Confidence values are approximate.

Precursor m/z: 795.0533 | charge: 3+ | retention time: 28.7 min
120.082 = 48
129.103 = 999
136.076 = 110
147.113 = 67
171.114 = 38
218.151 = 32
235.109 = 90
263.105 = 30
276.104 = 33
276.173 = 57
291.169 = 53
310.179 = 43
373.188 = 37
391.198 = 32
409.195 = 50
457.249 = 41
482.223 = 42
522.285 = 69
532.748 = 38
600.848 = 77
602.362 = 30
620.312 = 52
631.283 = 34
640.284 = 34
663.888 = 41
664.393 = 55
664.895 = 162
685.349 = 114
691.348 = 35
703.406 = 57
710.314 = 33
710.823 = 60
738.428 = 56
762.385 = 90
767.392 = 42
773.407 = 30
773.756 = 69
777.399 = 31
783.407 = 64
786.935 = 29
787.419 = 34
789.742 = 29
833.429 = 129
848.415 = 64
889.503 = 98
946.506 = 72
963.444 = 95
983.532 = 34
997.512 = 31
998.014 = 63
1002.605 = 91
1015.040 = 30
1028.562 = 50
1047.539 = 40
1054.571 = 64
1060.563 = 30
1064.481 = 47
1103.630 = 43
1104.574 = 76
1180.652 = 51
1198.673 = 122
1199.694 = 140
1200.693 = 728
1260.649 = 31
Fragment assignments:
immonium F 120.082
y1-18 129.103
immonium Y 136.076
y1 147.113
y2 310.179
y6-17^2 373.188
b3 409.195
y3 457.249
b7^2 482.223
b4 522.285
b8^2 532.748
y4 620.312
b10-18^2 631.283
b10^2 640.284
b5 685.349
y5 691.348
b12-18^2 710.314
b12-17^2 710.823
y6 762.385
y7 833.429
b6 848.415
y8 946.506
b7 963.444
y9 1047.539
b8 1064.481
y10 1104.574
ID: RHDIYYDTNTGTLAAAYFYK
Reliability: very high
Modified residues: none
Chemical formula: C110H155N27O33
Calculated mass: 2382.1281 Da
Mass error: +4.2 ppm
Matched intensity: 48%
Backbone bonds with an ion: 16 of 19
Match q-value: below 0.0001
Precursor neutral mass: 2382.138 Da
Residues whose order the peaks leave open: R1-D3, N9-T10
Probable co-eluting peptide: DFKPTLSVTAAELAK [z=2] - y2 218.151, b2 263.105, b3 391.198, y7 703.406, y9 889.503, y12 1200.693, b12 1260.649

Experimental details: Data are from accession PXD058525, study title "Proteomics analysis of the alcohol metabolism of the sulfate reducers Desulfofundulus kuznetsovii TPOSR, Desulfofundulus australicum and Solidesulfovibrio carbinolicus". Sample conditions: material: cells; genotype: wild type; treatment: electron donor: ethanol; dose: 20 mM; medium: sulfate basal medium with cobalt and vitamin B12; time: mid-exponential phase. Protease for the digest: trypsin. Mass spectrometer Orbitrap Exploris 480, fragmentation HCD.